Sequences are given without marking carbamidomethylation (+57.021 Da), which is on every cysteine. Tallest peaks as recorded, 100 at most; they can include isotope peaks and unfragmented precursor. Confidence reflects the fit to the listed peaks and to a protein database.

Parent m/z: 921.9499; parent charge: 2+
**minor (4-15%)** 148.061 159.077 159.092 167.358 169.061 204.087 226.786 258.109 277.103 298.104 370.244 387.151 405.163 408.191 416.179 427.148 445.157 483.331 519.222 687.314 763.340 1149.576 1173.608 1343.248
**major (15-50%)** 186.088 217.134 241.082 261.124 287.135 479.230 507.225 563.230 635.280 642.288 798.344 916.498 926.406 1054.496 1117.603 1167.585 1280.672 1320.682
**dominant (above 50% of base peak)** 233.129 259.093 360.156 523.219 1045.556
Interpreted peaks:
* 259.09 = y2-H2O+
* 360.16 = internal PFD
* 523.22 = b4+
* 233.13 = a2+
* 1045.56 = y10+
* 261.12 = b2+
* 926.41 = b8+
* 1167.59 = b10+
* 1280.67 = b11+
* 563.23 = y5+
* 287.14 = internal TGQ
* 798.34 = b6+
* 507.23 = internal PFDF
* 635.28 = internal PFDFQ
* 1320.68 = y12+
* 1054.50 = b9+
* 186.09 = internal QG
* 416.18 = internal TGQE
* 258.11 = internal QE
* 277.10 = y2+
* 405.16 = y3+
* 1173.61 = y11+
* 159.08 = internal TG
* 408.19 = b3+
* 445.16 = y4-NH3+
* 370.24 = internal GAKI
* 387.15 = y3-H2O+
* 1149.58 = b10-H2O+
* 148.06 = y1+
Likeliest peptide: YPFDFQGAKIITGQEE, probability 0.98
Calculated monoisotopic mass: 1841.8836 Da
Error: +0.9 ppm
Matched intensity: 76%
Bond coverage: 12 of 15
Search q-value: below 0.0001
Protein: Ectonucleoside triphosphate diphosphohydrolase 1 (Entpd1, P55772)
Taxon: Mus musculus
Order not shown by the fragments: Y1-P2, G7-A8, T12-G13

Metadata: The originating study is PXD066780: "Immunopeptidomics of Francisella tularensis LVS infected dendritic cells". Which protease was used? None; the peptides were measured undigested. Acquired on Q Exactive.